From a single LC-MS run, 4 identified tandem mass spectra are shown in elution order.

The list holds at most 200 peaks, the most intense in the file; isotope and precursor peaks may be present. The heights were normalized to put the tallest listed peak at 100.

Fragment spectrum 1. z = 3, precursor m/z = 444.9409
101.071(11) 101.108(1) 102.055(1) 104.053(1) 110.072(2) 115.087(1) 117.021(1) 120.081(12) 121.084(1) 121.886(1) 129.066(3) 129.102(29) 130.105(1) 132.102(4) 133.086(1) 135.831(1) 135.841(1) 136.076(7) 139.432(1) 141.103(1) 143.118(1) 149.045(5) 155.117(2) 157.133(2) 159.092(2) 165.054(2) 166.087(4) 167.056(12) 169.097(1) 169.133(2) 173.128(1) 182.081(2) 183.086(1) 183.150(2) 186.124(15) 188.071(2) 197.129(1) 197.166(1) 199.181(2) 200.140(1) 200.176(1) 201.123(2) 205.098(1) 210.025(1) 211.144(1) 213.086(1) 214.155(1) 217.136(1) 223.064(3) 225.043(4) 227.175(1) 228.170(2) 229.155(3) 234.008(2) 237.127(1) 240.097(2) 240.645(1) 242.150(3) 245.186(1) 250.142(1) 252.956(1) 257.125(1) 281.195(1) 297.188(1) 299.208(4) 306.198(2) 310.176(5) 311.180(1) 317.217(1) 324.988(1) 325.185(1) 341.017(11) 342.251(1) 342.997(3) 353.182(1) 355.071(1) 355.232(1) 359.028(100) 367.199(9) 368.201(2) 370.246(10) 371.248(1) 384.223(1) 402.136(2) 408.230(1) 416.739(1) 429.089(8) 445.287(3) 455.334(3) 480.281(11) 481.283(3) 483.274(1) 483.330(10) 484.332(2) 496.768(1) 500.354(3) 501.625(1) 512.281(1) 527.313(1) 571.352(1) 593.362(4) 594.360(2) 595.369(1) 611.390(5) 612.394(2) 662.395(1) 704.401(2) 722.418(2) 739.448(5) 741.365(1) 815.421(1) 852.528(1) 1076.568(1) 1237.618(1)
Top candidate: KVAAIQQILGKY as its M+1 isotope, secure
PTMs: none
Formula: C62H106N16O16
Monoisotopic mass: 1330.7973 Da
Cleavages seen: 10 of 11
Protein: Superkiller complex protein 3 (SKIC3, Q6PGP7)
Peak identities: Imm-Q at 101.071, a(1) at 101.108, Imm-Y at 136.076, b(3)-H2O^2+ at 141.103, y(1) at 182.081, y(1) isotope at 183.086, a(2) at 200.176, b(2)-NH3 at 211.144, b(2) at 228.170, y(4)^2+ at 240.645, int(VAA) at 242.150, b(3)-H2O at 281.195, y(5)^2+ at 297.188, b(3) at 299.208, b(6)^2+ at 306.198, y(2) at 310.176, y(2) isotope at 311.180, a(4) at 342.251, int(QIL) at 355.232, y(3) at 367.199, y(3) isotope at 368.201, b(4) at 370.246, b(4) isotope at 371.248, int(AAIQ) at 384.223, a(5) at 455.334, y(4) at 480.281, y(4) isotope at 481.283, b(5) at 483.330, b(5) isotope at 484.332, y(5) at 593.362, y(5) isotope at 594.360, y(5) 2nd isotope at 595.369, b(6) at 611.390, b(6) isotope at 612.394, y(6)-NH3 at 704.401, b(7)-NH3 at 722.418, b(7) at 739.448, b(8) at 852.528

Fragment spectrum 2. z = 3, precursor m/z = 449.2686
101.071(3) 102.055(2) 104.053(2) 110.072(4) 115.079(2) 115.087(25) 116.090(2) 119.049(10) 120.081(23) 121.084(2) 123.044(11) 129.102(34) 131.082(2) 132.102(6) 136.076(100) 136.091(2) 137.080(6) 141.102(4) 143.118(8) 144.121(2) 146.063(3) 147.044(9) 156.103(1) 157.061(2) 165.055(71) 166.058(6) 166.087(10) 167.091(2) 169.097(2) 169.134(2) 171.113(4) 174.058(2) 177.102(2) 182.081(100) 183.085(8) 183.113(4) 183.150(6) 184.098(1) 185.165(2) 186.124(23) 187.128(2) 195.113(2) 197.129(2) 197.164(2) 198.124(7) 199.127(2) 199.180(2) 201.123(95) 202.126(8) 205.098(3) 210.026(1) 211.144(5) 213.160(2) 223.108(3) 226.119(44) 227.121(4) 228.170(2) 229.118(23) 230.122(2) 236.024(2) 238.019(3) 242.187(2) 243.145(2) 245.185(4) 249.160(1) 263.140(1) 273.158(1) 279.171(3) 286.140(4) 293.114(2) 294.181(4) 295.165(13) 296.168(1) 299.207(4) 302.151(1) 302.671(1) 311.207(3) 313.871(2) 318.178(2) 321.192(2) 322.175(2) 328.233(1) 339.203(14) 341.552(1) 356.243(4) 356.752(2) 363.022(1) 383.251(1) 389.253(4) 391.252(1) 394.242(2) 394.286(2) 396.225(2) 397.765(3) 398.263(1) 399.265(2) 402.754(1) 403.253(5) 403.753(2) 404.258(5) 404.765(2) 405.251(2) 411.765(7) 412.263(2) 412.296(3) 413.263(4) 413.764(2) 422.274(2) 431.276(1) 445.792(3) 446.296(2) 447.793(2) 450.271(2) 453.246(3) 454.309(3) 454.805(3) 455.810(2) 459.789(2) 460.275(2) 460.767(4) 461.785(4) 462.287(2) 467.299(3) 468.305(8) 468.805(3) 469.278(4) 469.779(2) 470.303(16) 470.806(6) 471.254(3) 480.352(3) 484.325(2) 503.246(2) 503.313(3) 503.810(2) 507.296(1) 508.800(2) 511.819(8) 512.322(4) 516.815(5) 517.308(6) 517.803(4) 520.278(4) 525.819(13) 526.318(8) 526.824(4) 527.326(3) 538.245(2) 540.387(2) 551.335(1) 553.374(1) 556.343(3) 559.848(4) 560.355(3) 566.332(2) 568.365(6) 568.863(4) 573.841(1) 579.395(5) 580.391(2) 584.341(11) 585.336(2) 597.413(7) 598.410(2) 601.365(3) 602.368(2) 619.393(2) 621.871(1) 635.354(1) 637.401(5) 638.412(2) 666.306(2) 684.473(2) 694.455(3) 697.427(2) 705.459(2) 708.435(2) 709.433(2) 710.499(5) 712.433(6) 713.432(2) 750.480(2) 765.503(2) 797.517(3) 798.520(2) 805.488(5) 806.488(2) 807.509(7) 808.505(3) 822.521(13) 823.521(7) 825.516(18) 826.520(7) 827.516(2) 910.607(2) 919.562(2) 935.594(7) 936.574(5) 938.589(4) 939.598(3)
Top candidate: DLGKGLKIPQLY as its M+1 isotope, secure
PTMs: none
Formula: C63H105N15O17
Monoisotopic mass: 1343.7813 Da
Cleavages seen: 9 of 11
Protein: Succinate dehydrogenase cytochrome b560 subunit, mitochondrial (SDHC, Q99643)
Peak identities: Imm-Q at 101.071, Imm-Y at 136.076, Imm-Y isotope at 137.080, int(LG-CO) at 143.118, int(LG-CO) isotope at 144.121, int(LG) at 171.113, y(1) at 182.081, y(1) isotope at 183.085, int(IP-CO) at 183.150, int(GK) at 186.124, int(GK) isotope at 187.128, int(PQ-CO) at 198.124, int(PQ-CO) isotope at 199.127, a(2) at 201.123, a(2) isotope at 202.126, int(IP) at 211.144, int(PQ) at 226.119, int(PQ) isotope at 227.121, b(2) at 229.118, b(2) isotope at 230.122, int(LK) at 242.187, int(GKG) at 243.145, b(3) at 286.140, y(2) at 295.165, y(2) isotope at 296.168, int(LGK) at 299.207, int(IPQ) at 339.203, b(4)-H2O at 396.225, b(8)^2+ at 413.263, b(8)^2+ isotope at 413.764, b(5)-H2O at 453.246, b(9)^2+ at 461.785, b(9)^2+ isotope at 462.287, int(KIPQ) at 467.299, b(5) at 471.254, y(4)-NH3 at 503.246, b(10)-H2O^2+ at 516.815, b(10)-NH3^2+ at 517.308, y(4) at 520.278, b(10)^2+ at 525.819, b(10)^2+ isotope at 526.318, b(10)^2+ 2nd isotope at 526.824, b(10)^2+ 3rd isotope at 527.326, a(6) at 556.343, b(6)-H2O at 566.332, b(11)-NH3^2+ at 573.841, b(6) at 584.341, b(7) at 712.433, b(7) isotope at 713.432, b(8)-H2O at 807.509, b(8)-H2O isotope at 808.505, b(8) at 825.516, b(8) isotope at 826.520, b(8) 2nd isotope at 827.516

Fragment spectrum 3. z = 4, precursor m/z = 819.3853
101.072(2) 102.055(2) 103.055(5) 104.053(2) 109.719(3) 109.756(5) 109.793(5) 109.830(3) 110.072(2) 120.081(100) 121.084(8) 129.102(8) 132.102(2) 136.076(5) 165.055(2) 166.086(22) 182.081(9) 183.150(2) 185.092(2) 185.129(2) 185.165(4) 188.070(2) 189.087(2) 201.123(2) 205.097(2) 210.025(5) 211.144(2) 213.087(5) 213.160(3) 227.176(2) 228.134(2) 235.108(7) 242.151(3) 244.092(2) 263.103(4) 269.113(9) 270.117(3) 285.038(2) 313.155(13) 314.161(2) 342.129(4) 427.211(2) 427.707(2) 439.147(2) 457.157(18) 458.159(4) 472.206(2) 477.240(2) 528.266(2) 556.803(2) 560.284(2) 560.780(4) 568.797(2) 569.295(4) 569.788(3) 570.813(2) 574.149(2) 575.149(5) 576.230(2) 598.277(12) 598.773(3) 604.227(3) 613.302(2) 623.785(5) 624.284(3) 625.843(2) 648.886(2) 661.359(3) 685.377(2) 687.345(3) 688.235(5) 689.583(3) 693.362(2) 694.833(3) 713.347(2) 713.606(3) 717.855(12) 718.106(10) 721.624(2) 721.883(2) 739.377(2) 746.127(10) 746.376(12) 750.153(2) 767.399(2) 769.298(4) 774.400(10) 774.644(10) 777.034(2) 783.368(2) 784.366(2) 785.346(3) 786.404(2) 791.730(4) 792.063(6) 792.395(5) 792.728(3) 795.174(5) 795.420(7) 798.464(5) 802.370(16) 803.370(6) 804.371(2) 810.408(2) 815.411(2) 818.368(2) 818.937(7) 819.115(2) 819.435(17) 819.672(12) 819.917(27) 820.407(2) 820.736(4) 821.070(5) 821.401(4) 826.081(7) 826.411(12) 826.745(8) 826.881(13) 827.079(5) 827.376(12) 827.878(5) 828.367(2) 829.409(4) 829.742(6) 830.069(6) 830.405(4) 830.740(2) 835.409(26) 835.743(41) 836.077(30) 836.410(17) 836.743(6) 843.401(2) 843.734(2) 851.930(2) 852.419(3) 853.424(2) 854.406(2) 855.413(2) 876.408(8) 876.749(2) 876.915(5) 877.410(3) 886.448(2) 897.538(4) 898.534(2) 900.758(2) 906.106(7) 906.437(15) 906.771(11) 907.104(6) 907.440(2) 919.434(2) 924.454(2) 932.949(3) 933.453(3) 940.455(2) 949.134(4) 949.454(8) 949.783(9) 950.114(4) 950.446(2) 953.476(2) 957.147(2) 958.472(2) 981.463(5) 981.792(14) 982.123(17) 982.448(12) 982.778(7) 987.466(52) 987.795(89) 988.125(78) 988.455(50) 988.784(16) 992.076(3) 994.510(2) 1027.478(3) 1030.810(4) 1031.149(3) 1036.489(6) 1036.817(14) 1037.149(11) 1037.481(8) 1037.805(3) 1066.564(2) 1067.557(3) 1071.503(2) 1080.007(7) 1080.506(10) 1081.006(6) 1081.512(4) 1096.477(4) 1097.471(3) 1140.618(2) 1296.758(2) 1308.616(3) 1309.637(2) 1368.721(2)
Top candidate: QSSRIDDQRC(+57.02)PPPDVLPRGPTMPDEDFF as its M+2 isotope, probable
PTMs: carbamidomethylation on C10
Formula: C140H214N40O47S2
Monoisotopic mass: 3271.5026 Da
Cleavages seen: 13 of 27
Protein: G-protein-signaling modulator 1 (GPSM1, Q86YR5)
Peak identities: a(1) at 101.072, Imm-E at 102.055, Imm-M at 104.053, Imm-F at 120.081, Imm-F isotope at 121.084, y(1) at 166.086, int(LP-CO) at 183.150, int(PD-CO) at 185.092, int(VL-CO) at 185.165, int(LP) at 211.144, int(PD) at 213.087, int(VL) at 213.160, int(DF-CO) at 235.108, int(DQ) at 244.092, int(DF) at 263.103, y(2) at 313.155, y(2) isotope at 314.161, int(PDE) at 342.129, int(PDED) at 457.157, int(PDED) isotope at 458.159, int(IDDQ) at 472.206, int(PDEDF) at 604.227, b(10)^2+ at 623.785, b(10)^2+ isotope at 624.284, b(6) at 687.345, y(6) at 769.298, b(7)-H2O at 784.366, b(7)-NH3 at 785.346, b(21)^3+ at 791.730, b(21)^3+ isotope at 792.063, b(21)^3+ 2nd isotope at 792.395, b(21)^3+ 3rd isotope at 792.728, b(7) at 802.370, b(7) isotope at 803.370, b(7) 2nd isotope at 804.371, b(14)^2+ at 826.881, b(14)^2+ isotope at 827.376, b(14)^2+ 2nd isotope at 827.878, b(22)^3+ at 835.409, b(22)^3+ isotope at 835.743, b(22)^3+ 2nd isotope at 836.077, b(22)^3+ 3rd isotope at 836.410, b(15)^2+ at 876.408, b(15)^2+ isotope at 876.915, b(15)^2+ 2nd isotope at 877.410, b(24)^3+ at 906.106, b(24)^3+ isotope at 906.437, b(24)^3+ 2nd isotope at 906.771, b(24)^3+ 3rd isotope at 907.104, b(16)-NH3^2+ at 924.454, b(16)^2+ at 932.949, b(16)^2+ isotope at 933.453, b(25)^3+ at 949.134, b(17)^2+ at 981.463, b(26)^3+ at 987.466, b(26)^3+ isotope at 987.795, b(26)^3+ 2nd isotope at 988.125, b(26)^3+ 3rd isotope at 988.455, b(27)^3+ at 1036.489, b(27)^3+ isotope at 1036.817, b(27)^3+ 2nd isotope at 1037.149, b(27)^3+ 3rd isotope at 1037.481

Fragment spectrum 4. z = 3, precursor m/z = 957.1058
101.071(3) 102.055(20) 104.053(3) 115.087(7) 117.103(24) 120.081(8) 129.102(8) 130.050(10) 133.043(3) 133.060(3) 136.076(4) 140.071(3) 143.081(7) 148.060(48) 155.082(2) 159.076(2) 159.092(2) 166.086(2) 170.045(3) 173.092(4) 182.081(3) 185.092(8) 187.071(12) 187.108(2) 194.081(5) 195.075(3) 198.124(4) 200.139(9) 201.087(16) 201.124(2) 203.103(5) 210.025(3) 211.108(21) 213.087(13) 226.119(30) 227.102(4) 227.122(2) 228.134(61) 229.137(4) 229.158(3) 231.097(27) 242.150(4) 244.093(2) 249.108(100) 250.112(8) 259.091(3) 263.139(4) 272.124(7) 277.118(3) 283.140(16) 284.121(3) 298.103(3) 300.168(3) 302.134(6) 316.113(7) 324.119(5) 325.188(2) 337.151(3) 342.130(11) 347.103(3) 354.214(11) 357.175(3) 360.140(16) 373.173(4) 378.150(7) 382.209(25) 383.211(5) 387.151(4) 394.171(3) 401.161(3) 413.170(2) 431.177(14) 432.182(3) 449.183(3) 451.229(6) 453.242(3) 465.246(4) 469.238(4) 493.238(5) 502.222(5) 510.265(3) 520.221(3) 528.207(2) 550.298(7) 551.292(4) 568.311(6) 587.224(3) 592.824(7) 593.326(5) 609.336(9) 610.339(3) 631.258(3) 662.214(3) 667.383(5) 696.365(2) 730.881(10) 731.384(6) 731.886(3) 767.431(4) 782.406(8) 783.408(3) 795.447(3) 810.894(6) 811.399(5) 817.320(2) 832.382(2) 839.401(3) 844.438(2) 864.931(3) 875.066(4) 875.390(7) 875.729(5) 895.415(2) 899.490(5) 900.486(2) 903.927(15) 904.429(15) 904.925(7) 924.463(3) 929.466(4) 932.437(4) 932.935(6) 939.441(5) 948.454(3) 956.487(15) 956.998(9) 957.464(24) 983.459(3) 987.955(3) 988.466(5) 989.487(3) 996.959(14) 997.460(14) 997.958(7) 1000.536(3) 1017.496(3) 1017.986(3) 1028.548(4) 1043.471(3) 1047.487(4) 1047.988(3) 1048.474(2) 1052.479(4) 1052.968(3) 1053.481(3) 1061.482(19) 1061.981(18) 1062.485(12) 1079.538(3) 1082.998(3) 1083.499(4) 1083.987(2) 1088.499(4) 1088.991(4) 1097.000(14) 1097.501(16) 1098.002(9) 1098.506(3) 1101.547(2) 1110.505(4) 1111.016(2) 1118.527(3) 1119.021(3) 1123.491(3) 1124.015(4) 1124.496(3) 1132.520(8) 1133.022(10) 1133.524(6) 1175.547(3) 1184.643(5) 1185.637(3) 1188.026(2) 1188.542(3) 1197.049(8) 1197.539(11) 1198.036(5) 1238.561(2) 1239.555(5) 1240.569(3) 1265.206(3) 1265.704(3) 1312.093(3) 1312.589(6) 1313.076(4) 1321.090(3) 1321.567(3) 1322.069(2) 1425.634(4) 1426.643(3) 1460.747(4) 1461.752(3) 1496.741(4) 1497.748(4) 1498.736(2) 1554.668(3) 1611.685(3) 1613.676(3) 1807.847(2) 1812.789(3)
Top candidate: VQPQGVSVVDFVRFEC(+57.02)GEGEEAAETE as its M+1 isotope, probable
PTMs: carbamidomethylation on C16
Formula: C122H186N32O46S
Monoisotopic mass: 2867.2920 Da
Cleavages seen: 14 of 25
Protein: Elongation factor Ts, mitochondrial (TSFM, P43897)
Peak identities: Imm-Q at 101.071, Imm-E at 102.055, Imm-F at 120.081, y(1)-H2O at 130.050, Imm-C(cam) at 133.043, y(1) at 148.060, a(2) at 200.139, b(2)-NH3 at 211.108, b(2) at 228.134, b(2) isotope at 229.137, y(2)-H2O at 231.097, int(GEG) at 244.093, y(2) at 249.108, y(2) isotope at 250.112, int(EAA) at 272.124, int(PQG) at 283.140, int(EGE-H2O) at 298.103, int(AET) at 302.134, int(EGE) at 316.113, b(3) at 325.188, int(EC(+57.02)G) at 347.103, y(3)-H2O at 360.140, int(AAET) at 373.173, y(3) at 378.150, int(PQGV) at 382.209, int(PQGV) isotope at 383.211, int(GEEA) at 387.151, y(4)-H2O at 431.177, y(4)-H2O isotope at 432.182, y(4) at 449.183, b(4) at 453.242, int(PQGVS) at 469.238, b(5)-NH3 at 493.238, b(5) at 510.265, y(5) at 520.221, int(PQGVSV) at 568.311, b(6) at 609.336, b(6) isotope at 610.339, y(6)-H2O at 631.258, b(7) at 696.365, y(8)-H2O at 817.320, b(15)^2+ at 844.438, b(16)^2+ at 924.463, b(18)^2+ at 1017.496, y(24)-H2O^2+ at 1312.093, y(24)-H2O^2+ isotope at 1312.589, y(24)^2+ at 1321.090

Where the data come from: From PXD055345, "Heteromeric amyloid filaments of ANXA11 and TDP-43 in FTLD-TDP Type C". The sample originates from Homo sapiens. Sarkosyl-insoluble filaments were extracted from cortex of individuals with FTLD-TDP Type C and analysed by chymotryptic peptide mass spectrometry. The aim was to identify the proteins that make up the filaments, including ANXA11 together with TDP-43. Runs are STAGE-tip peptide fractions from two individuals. Sample details: material: prefrontal cortex, sarkosyl-insoluble filament extract; clinical group: FTLD-TDP type C; extract: sarkosyl-insoluble, chymotrypsin digest; fraction: 3. Enzyme used for proteolysis: chymotrypsin. MS2 spectra: HCD, acquired on Q Exactive Plus.